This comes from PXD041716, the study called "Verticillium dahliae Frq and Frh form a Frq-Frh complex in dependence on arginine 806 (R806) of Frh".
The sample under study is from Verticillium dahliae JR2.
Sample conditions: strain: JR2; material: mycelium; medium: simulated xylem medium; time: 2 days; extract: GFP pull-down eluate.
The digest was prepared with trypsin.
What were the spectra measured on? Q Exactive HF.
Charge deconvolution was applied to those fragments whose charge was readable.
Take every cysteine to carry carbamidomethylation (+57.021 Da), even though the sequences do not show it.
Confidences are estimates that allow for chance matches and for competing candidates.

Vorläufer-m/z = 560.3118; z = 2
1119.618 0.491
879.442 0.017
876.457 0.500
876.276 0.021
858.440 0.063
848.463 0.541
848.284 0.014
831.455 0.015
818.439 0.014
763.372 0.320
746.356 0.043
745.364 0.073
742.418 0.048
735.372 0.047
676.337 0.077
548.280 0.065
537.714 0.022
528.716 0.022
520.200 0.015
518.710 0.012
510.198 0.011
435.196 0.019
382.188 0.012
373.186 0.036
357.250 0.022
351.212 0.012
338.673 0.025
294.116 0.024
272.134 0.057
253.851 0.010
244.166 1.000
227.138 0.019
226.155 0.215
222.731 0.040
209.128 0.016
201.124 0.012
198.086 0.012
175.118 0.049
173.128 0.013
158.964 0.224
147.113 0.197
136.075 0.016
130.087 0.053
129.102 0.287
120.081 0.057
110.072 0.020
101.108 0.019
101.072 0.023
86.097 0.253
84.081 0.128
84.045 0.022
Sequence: RDYLQSLPK
Probability: 99%
Mods: none
Molecular formula: C50H82N14O15
Monoisotopic mass: 1118.6084 Da
Precursor error: +0.6 ppm
Bond coverage: 7 of 8
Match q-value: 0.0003
Protein match: Single-stranded DNA-binding protein (BJF96_g4589, A0A2J8DKV1)
Protein positions: 83-91
Precursor neutral mass: 1118.609 Da
Interpreted peaks:
1119.618 0.491 (parent)
879.442 0.017 (n/a)
876.457 0.500 (b7)
876.276 0.021 (n/a)
858.440 0.063 (b7-H2O)
848.463 0.541 (a7)
848.284 0.014 (n/a)
831.455 0.015 (y7-NH3)
818.439 0.014 (n/a)
763.372 0.320 (b6)
746.356 0.043 (b6-NH3)
745.364 0.073 (b6-H2O)
742.418 0.048 (n/a)
735.372 0.047 (a6)
676.337 0.077 (b5)
548.280 0.065 (b4)
537.714 0.022 (n/a)
528.716 0.022 (n/a)
520.200 0.015 (n/a)
518.710 0.012 (n/a)
510.198 0.011 (n/a)
435.196 0.019 (b3)
382.188 0.012 (b6++)
373.186 0.036 (b6-H2O++)
357.250 0.022 (y3)
351.212 0.012 (n/a)
338.673 0.025 (b5++)
294.116 0.024 (n/a)
272.134 0.057 (b2)
253.851 0.010 (n/a)
244.166 1.000 (y2)
227.138 0.019 (y2-NH3)
226.155 0.215 (y2-H2O)
222.731 0.040 (n/a)
209.128 0.016 (n/a)
201.124 0.012 (internal SL)
198.086 0.012 (n/a)
175.118 0.049 (n/a)
173.128 0.013 (internal SL-CO)
158.964 0.224 (n/a)
147.113 0.197 (y1)
136.075 0.016 (imm Y)
130.087 0.053 (y1-NH3)
129.102 0.287 (y1-H2O)
120.081 0.057 (n/a)
110.072 0.020 (n/a)
101.108 0.019 (imm K)
101.072 0.023 (imm Q)
86.097 0.253 (imm L/I)
84.081 0.128 (imm K-NH3)
84.045 0.022 (imm Q-NH3)